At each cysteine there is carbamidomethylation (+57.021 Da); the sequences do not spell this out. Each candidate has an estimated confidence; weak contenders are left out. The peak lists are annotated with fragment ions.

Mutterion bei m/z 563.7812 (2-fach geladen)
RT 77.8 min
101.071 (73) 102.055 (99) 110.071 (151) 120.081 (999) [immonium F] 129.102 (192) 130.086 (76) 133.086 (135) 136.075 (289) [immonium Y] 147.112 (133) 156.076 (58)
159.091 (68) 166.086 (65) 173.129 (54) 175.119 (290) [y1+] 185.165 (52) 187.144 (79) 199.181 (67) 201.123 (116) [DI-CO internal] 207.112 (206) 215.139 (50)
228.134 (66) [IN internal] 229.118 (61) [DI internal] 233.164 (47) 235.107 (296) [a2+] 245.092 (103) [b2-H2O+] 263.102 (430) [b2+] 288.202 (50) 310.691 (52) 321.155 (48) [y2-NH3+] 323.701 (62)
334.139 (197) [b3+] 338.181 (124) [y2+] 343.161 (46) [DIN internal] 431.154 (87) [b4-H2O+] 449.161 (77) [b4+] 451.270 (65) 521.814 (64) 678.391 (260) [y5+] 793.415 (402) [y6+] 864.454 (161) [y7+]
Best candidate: [Formyl]-SFADINLYR
Chance of being right: 85%
Not ruled out: other, 15%
Molecular formula: C51H75N13O16
Calculated monoisotopic mass: 1125.5455 Da
Observed mass: 1125.548 Da

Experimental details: Organism of origin: Homo sapiens. Sample conditions: material: cells; treatment: bait: FLAG-S-USP46; extract: tandem affinity purification (anti-FLAG then S-protein). The protease used was trypsin. MS/MS on Q Exactive, fragmentation by HCD.